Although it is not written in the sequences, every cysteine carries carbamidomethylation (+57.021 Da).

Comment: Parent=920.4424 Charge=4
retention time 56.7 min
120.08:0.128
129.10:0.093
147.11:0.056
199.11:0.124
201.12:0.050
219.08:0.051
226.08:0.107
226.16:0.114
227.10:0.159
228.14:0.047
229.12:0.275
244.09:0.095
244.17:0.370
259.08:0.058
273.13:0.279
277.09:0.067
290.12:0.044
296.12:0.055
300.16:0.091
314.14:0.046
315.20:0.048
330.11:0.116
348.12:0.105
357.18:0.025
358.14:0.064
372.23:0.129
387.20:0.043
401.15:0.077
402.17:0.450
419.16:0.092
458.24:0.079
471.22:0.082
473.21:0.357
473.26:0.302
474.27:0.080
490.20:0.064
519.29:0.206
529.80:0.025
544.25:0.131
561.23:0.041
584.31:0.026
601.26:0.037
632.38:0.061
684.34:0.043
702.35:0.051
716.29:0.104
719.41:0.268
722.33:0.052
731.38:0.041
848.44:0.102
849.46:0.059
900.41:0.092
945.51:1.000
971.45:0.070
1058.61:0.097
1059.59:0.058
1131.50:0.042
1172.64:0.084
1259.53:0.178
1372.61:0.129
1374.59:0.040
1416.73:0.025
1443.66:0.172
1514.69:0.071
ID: (ac)-MVEAAGEDERELAAEM(ox)AAAFLNENLPESIFGAPK (0.99)
Mods: acetylation on the N-terminus and oxidation on M16
Elemental formula: C159H248N40O56S2
Mass error: +4.8 ppm
Intensity explained: 87%
From protein: Splicing factor 3B subunit 3 (SF3B3, Q15393)
Neutral mass: 3677.740 Da
Order not fixed by the main ion series: M1-V2, E7-E11, E15-E23
Fragment annotation: 147.11 -> y1 +K; 244.17 -> y2 +P; 315.20 -> y3 +A; 372.23 -> y4 +G; 519.29 -> y5 +F; 632.38 -> y6 +I; 719.41 -> y7 +S; 848.44 -> y8 +E; 945.51 -> y9 +P; 473.26 -> y9^2; 1058.61 -> y10 +L; 529.80 -> y10^2; 1172.64 -> y11 +N; 273.13 -> b2 +(ac)-MV; 402.17 -> b3 +E; 473.21 -> b4 +A; 544.25 -> b5 +A; 601.26 -> b6 +G; 1259.53 -> b11; 1372.61 -> b12 +L; 1443.66 -> b13 +A; 722.33 -> b13^2; 1514.69 -> b14 +A; 129.10 -> y1-18; 226.16 -> y2-18; 199.11 -> internal PE-28; 201.12 -> internal SI; 219.08 -> internal M(ox)A; 226.08 -> internal NE-18; 227.10 -> internal PE; 228.14 -> internal LN; 229.12 -> internal VE; 244.09 -> internal NE; 259.08 -> internal EM(ox)-18; 277.09 -> internal EM(ox); 290.12 -> internal M(ox)AA; 296.12 -> internal PES-18; 300.16 -> internal VEA; 314.14 -> internal PES; 330.11 -> internal AEM(ox)-18; 348.12 -> internal AEM(ox); 357.18 -> internal LNE; 358.14 -> internal NEN; 419.16 -> internal AAEM(ox); 471.22 -> internal LNEN; 120.08 -> imm(F)

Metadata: The sample was taken from Homo sapiens. Which fragmentation method? HCD.